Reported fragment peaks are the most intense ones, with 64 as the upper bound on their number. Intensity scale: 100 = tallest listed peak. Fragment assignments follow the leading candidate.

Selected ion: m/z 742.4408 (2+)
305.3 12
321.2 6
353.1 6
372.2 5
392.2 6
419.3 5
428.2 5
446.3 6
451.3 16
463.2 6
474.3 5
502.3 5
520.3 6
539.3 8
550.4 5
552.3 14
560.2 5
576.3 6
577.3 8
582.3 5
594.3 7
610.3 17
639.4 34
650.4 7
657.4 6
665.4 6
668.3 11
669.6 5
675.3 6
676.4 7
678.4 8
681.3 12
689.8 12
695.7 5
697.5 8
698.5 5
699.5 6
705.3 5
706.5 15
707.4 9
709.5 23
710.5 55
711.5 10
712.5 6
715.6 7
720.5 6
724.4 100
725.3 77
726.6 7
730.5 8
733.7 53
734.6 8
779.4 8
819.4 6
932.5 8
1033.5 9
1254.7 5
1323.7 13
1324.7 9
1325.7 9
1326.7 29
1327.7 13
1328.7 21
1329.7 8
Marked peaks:
mz,ion
451.3,y1+ +K[+304.2071]
552.3,y2+ +T
665.4,y3+ +L
779.4,y4+ +N
419.3,b1+ +[+304.2071]-N
577.3,b3+ +SA
705.3,b4+ +Q
819.4,b5+ +N
932.5,b6+ +L
1033.5,b7+ +T
560.2,b3-NH3+
733.7,precursor-H2O++
Top hit: [+304.2071]-NSAQNLTK[+304.2071] 90%
Modified residues: a TMTpro tag on the N-terminus and a TMTpro tag on K8; Elemental formula: C51[13C]14H112N14[15N]4O20; Matched intensity: 17%; Cleavages seen: 6 of 7; Protein: Zinc finger-containing ubiquitin peptidase 1 (ZUP1, Q96AP4); Location: 102-109; Organism: Homo sapiens; Precursor neutral mass: 1482.867 Da; Stretches of unproven order: S2-A3

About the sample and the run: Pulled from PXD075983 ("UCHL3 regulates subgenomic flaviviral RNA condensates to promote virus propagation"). Sample: Homo sapiens. Recorded for this sample: strain: HEK293; material: streptavidin pulldown of cell lysate; extract: biotinylated proteins (BASU proximity labelling, streptavidin enrichment); mixed conditions: ZIKV sfRNA-BoxB or control RNA motif, Zika virus or mock infection. Protein digestion was performed with trypsin. The peptide ions were fragmented by CID; the mass spectrometer was Q Exactive HF. Fragment tolerance: 0.5 m/z.